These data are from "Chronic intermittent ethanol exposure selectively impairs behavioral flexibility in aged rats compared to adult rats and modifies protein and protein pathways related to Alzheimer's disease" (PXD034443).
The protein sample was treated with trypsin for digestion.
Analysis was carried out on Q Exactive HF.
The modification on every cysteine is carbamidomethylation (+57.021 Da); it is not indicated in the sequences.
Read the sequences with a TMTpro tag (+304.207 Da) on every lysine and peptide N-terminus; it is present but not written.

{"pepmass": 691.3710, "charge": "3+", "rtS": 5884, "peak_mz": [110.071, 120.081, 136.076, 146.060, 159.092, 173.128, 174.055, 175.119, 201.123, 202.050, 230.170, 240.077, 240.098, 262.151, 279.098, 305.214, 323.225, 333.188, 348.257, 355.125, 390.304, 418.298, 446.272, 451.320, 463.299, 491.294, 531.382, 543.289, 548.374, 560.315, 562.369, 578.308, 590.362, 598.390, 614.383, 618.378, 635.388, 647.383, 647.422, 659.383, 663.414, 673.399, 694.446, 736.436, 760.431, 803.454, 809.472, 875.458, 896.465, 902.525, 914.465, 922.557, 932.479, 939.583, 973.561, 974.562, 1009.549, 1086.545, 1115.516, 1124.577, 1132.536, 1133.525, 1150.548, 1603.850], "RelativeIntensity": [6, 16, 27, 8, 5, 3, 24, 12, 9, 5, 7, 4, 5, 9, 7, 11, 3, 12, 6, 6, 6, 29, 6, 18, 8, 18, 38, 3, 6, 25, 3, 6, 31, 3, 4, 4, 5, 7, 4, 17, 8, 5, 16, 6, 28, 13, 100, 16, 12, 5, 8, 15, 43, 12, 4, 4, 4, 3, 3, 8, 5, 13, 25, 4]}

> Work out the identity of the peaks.
m/z 136.08: imm(Y)
m/z 159.09: imm(W)
m/z 173.13: int. TV-CO
m/z 175.12: y1+
m/z 201.12: int. TV
m/z 262.15: y2+
m/z 279.10: int. YD
m/z 305.21: cleaved tag
m/z 333.19: y3+
m/z 390.30: a1+
m/z 418.30: b1+
m/z 446.27: y4+
m/z 531.38: b2+
m/z 543.29: y5-NH3+
m/z 560.32: y5+
m/z 659.38: y6+
m/z 694.45: b3+
m/z 760.43: y7+
m/z 809.47: b4+
m/z 875.46: y8+
m/z 914.47: y9-H2O+
m/z 922.56: b5+
m/z 932.48: y9+
m/z 1132.54: y10-H2O+
m/z 1133.53: y10-NH3+
m/z 1150.55: y10+

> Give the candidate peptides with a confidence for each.
LLYDIW(diox)GDTVNIASR [90%]

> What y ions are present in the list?
y1, y2, y3, y4, y5, y6, y7, y8, y9 and y10.

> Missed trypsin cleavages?
None.

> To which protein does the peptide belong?
Adenylate cyclase type 9 (Adcy9, M0R5U4), residues 1202 to 1216.